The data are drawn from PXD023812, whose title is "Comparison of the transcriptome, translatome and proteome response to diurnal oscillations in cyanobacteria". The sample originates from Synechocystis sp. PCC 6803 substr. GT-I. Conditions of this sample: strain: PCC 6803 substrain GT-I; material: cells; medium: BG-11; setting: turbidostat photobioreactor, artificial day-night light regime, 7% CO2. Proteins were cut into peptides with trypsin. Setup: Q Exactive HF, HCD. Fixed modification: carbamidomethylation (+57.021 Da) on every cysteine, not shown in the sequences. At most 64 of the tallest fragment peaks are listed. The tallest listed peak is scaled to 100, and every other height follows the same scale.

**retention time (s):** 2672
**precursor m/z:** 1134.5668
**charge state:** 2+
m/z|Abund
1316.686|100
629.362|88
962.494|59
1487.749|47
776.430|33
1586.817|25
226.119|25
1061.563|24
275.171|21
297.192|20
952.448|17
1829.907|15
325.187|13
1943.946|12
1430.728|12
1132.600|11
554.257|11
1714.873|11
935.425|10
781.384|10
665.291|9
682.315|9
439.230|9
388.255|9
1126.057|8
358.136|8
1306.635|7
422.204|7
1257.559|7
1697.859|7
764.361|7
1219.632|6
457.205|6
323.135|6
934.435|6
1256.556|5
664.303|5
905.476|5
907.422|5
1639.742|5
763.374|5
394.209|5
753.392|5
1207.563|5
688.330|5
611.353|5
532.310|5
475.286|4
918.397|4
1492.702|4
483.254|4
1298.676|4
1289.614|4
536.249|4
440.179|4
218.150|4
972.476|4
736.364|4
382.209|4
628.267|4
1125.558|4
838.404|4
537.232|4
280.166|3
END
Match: GPAVNN(deam)QVGNPSAVGEFPGSLGAK (very high)
Modifications: deamidation on N6 | Molecular formula: C98H154N28O34 | Precursor mass error: +0.4 ppm | Explained intensity: 93% | Bonds covered: 20 of 23 | Organism: Synechocystis sp. | Neutral mass: 2267.119 Da | Order not shown by the fragments: G1-A3, A23-K24
What each peak is:
m/z 218.15: y2
m/z 226.12: b3
m/z 275.17: y3
m/z 297.19: a4
m/z 325.19: b4
m/z 358.14: internal-NN(deam)Q
m/z 382.21: internal-PAVN
m/z 388.26: y4
m/z 422.20: b5-NH3
m/z 439.23: b5
m/z 457.21: internal-VNN(deam)Q
m/z 475.29: y5
m/z 483.25: internal-PGSLGA
m/z 532.31: y6
m/z 536.25: b6-H2O
m/z 537.23: b6-NH3
m/z 554.26: b6
m/z 611.35: y7-H2O
m/z 629.36: y7
m/z 664.30: b7-H2O
m/z 665.29: b7-NH3
m/z 682.32: b7
m/z 753.39: a8
m/z 763.37: b8-H2O
m/z 764.36: b8-NH3
m/z 776.43: y8
m/z 781.38: b8
m/z 838.40: b9
m/z 905.48: y9
m/z 934.44: b10-H2O
m/z 935.43: b10-NH3
m/z 952.45: b10
m/z 962.49: y10
m/z 972.48: y20^2+
m/z 1061.56: y11
m/z 1125.56: p-H2O^2+
m/z 1126.06: p-NH3^2+
m/z 1132.60: y12
m/z 1207.56: b13
m/z 1219.63: y13
m/z 1289.61: b14-NH3
m/z 1298.68: y14-H2O
m/z 1306.64: b14
m/z 1316.69: y14
m/z 1430.73: y15
m/z 1487.75: y16
m/z 1492.70: b16
m/z 1586.82: y17
m/z 1697.86: y18-NH3
m/z 1714.87: y18
m/z 1829.91: y19
m/z 1943.95: y20